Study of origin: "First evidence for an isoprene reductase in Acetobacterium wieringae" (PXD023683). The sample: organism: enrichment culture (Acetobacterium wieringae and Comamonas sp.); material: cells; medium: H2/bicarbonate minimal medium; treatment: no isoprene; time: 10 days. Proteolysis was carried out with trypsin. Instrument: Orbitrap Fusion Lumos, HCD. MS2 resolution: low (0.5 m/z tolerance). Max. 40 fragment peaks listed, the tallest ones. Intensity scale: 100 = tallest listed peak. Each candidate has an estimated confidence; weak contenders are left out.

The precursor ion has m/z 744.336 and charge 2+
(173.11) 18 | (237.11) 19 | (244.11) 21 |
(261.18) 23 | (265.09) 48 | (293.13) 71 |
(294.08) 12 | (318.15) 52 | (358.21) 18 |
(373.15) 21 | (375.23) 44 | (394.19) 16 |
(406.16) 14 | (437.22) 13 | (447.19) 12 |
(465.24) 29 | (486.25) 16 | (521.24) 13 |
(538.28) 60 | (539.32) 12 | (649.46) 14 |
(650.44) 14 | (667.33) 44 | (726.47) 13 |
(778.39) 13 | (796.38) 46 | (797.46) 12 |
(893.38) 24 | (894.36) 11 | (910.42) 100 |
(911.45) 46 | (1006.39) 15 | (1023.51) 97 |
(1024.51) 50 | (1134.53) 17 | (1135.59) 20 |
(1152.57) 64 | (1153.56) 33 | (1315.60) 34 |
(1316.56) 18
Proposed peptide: ATYELNEEYNNK - 0.99
Mods: none
Calculated monoisotopic mass: 1486.6576 Da
Share of listed intensity explained: 80%
Cleavages seen: 9 of 11
Observed mass: 1486.657 Da
Ion assignments: y7 at 910.42; y8 at 1023.51; y9 at 1152.57; y4 at 538.28; b3-18 at 318.15; y8 isotope at 1024.51; y6 at 796.38; y7 isotope at 911.45; y3 at 375.23; y5 at 667.33; y10 at 1315.60; y9 isotope at 1153.56; b4 at 465.24; y7-17 at 893.38; y2 at 261.18; y2-17 at 244.11; y9-17 at 1135.59; b2 at 173.11; y3-17 at 358.21; y10 isotope at 1316.56; y9-18 at 1134.53; y8-17 at 1006.39; y10-18^2+ or y5-18 at 649.46; y6-18 at 778.39; y4-17 at 521.24; a4 at 437.22; b4-18 at 447.19; y6 isotope at 797.46; y4 isotope at 539.32; y7-17 isotope at 894.36